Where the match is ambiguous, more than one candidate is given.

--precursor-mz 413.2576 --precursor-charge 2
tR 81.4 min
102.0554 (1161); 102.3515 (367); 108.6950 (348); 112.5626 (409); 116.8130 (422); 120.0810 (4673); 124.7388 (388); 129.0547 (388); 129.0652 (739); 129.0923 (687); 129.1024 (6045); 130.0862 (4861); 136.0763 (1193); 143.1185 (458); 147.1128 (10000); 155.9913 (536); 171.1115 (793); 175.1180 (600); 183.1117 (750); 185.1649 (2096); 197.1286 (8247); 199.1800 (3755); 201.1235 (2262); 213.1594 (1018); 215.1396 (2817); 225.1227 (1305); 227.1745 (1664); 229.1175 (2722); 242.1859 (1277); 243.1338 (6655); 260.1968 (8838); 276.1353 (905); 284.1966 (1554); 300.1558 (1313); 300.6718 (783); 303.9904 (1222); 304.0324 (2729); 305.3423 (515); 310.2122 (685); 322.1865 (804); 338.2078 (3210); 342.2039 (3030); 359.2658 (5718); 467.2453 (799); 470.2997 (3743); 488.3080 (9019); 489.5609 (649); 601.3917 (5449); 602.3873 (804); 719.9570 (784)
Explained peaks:
- y(1), 147.1128
- y(2), 260.1968
- y(4), 488.3080
- y(5), 601.3917
- b(2), 225.1227
- b(3), 338.2078
- y(1)-H2O, 129.1024
- y(1)-NH3, 130.0862
- y(2)-H2O, 242.1859
- y(4)-H2O, 470.2997
- a(2), 197.1286
- a(3), 310.2122
- int(IL-CO), 199.1800
- int(LD-CO), 201.1235
- int(IL), 227.1745
- int(LD), 229.1175
- int(ILD), 342.2039
Peptide candidates:
1. [Gln->pyro-Glu]-QILDIIK	near certain, 98%
Matched intensity: 63%
Bonds covered: 4 of 6
Organism: Helicobacter cinaedi
Stretches of unproven order: Q1-I2, D4-I5

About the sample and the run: Origin (species): Helicobacter cinaedi CCUG 18818 = ATCC BAA-847. Sample details: strain: ATCC BAA-847. The proteins underwent trypsin digestion. Note that the instrument was Q Exactive HF.